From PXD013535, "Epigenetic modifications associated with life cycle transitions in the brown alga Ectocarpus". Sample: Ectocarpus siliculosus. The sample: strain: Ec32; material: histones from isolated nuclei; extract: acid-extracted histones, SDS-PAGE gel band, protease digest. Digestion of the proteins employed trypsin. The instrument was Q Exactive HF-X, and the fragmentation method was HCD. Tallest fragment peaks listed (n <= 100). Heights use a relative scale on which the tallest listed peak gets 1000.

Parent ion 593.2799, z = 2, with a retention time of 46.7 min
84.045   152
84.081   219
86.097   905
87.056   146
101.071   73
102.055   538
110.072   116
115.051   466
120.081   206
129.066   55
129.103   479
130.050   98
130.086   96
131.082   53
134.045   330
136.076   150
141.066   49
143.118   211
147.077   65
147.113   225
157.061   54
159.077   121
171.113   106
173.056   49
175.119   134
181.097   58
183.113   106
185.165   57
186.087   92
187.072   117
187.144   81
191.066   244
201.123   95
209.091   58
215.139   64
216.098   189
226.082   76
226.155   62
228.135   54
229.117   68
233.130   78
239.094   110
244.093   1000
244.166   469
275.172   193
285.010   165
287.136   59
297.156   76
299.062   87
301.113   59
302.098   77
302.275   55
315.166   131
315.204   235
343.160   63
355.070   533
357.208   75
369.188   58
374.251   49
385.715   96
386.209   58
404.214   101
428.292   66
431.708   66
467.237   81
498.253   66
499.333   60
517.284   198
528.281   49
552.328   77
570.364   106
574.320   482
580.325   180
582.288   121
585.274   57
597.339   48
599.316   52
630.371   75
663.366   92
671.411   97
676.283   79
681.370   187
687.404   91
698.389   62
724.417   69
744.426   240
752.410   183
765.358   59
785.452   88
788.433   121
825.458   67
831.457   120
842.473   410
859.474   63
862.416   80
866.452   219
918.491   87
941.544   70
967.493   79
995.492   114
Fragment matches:
| m/z | ion |
|---|---|
| 134.045 | y1 +D |
| 191.066 | y2 +G |
| 467.237 | b3 +RYF |
| 580.325 | b4 +L |
| 681.370 | b5 +T |
| 752.410 | b6 +A |
| 866.452 | b7 +N |
| 995.492 | b8 +E |
| 498.253 | b8++ |
| 173.056 | y2-H2O |
| 302.098 | y3-H2O |
| 663.366 | b5-H2O |
| 552.328 | a4 |
| 724.417 | a6 |
| 287.136 | internal TAN |
| 301.113 | internal NEG |
| 84.045 | Imm-E-H2O |
| 86.097 | Imm-L/I |
| 87.056 | Imm-N |
| 102.055 | Imm-E |
| 120.081 | Imm-F |
| 136.076 | Imm-Y |
Hits:
- RYFLTANEGD (prob. 99%)
Modifications: none
Chemical formula: C52H76N14O18
Calculated mass: 1184.5462 Da
Cleavages seen: 7 of 9
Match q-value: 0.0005
Protein match: Alkaline phosphatase (Esi_0016_0048, D7FLI4)
Position in protein: 288-297
Order taken from the database: R1-F3